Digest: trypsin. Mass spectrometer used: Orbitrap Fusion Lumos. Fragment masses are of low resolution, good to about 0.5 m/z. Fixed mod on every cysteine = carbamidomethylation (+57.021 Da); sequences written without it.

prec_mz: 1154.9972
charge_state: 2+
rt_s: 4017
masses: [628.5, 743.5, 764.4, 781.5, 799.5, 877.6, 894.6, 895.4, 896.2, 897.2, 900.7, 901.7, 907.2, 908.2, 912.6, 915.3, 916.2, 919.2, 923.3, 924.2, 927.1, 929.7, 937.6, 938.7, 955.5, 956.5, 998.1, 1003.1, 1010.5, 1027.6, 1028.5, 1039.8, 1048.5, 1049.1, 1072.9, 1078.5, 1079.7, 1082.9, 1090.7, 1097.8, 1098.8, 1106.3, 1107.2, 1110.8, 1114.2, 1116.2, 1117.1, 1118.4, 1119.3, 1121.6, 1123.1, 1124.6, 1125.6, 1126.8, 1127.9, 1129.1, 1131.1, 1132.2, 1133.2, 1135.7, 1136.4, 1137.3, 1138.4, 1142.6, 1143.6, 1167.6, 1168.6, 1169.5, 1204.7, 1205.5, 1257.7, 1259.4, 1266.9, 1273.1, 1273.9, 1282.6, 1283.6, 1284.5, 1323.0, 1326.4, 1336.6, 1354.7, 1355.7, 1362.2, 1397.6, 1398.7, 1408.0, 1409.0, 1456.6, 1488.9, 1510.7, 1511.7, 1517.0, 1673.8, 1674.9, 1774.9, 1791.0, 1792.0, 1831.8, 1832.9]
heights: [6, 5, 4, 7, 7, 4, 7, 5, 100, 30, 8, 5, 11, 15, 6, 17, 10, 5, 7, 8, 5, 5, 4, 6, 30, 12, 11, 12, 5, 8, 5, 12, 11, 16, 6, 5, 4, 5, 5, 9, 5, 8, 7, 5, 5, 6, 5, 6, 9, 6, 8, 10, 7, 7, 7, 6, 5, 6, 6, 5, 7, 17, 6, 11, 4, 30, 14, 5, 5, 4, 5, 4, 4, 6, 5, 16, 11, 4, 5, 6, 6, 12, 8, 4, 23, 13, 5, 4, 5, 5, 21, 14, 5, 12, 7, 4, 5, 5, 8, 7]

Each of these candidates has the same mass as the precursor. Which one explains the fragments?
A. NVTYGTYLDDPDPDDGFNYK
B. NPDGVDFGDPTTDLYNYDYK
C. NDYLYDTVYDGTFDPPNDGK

The answer is A, NVTYGTYLDDPDPDDGFNYK. A count of matched b and y ions gives 19 for A, 2 for B and 1 for C.

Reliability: near certain, 99%
Identified fragments: 628.5: y5, 743.5: y6, 781.5: b7-H2O, 799.5: b7, 894.6: b8-H2O, 912.6: b8, 937.6: y8-H2O, 955.5: y8, 956.5: y8 M+1, 998.1: y17++, 1010.5: b9-NH3, 1027.6: b9, 1028.5: b9 M+1, 1048.5: y18++, 1124.6: b10-H2O, 1142.6: b10, 1143.6: b10 M+1, 1167.6: y10, 1168.6: y10 M+1, 1282.6: y11, 1283.6: y11 M+1, 1336.6: b12-H2O, 1354.7: b12, 1355.7: b12 M+1, 1397.6: y12, 1398.7: y12 M+1, 1510.7: y13, 1511.7: y13 M+1, 1673.8: y14, 1674.9: y14 M+1, 1774.9: y15, 1831.8: y16, 1832.9: y16 M+1